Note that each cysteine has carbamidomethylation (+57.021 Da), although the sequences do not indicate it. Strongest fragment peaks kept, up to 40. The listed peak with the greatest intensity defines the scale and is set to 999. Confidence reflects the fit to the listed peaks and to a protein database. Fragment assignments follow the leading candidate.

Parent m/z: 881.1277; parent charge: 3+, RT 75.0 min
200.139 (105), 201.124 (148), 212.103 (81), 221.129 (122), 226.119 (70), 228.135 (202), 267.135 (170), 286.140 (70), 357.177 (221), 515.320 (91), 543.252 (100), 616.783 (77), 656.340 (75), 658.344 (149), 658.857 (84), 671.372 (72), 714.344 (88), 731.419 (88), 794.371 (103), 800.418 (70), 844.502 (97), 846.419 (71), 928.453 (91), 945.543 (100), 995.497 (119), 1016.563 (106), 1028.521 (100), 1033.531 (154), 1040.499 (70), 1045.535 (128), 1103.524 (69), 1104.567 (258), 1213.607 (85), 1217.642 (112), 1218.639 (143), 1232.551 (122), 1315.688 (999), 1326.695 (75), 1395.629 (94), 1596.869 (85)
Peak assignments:
y6: 731.419
y7 +L: 844.502
y8 +T: 945.543
y9 +A: 1016.563
y11 +SD: 1218.639
y12 +P: 1315.688
y12++: 658.344
y15 +PAI: 1596.869
b6: 671.372
b9 +PNY: 1045.535
b11 +PA: 1213.607
b12 +I: 1326.695
y19-H2O++: 1033.531
b9-NH3: 1028.521
internal VQ-CO: 200.139
internal SL: 201.124
internal PN: 212.103
internal VQ: 228.135
internal EVQ: 357.177
internal PNYPAI: 656.340
Best candidate: QDKVSLPNYPAIPSDATLEVQSLR (confidence 90%)
Chemical formula: C116H189N31O39 | Calculated monoisotopic mass: 2640.3759 Da | Mass error: -5.5 ppm | Explained intensity: 61% | Cleavages seen: 9 of 23 | Protein match: Aggrecan core protein (ACAN, P16112) | Organism: Homo sapiens | Order taken from the database: Q1-L6, P7-Y9, P10-A11, S14-D15, E19-R24

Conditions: Sample from Homo sapiens. Recorded for this sample: material: lung tissue; clinical group: lung adenocarcinoma tumor; method: nanoLC-MS/MS, Q Exactive Plus, data-dependent, label-free. Fragmentation was carried out by HCD.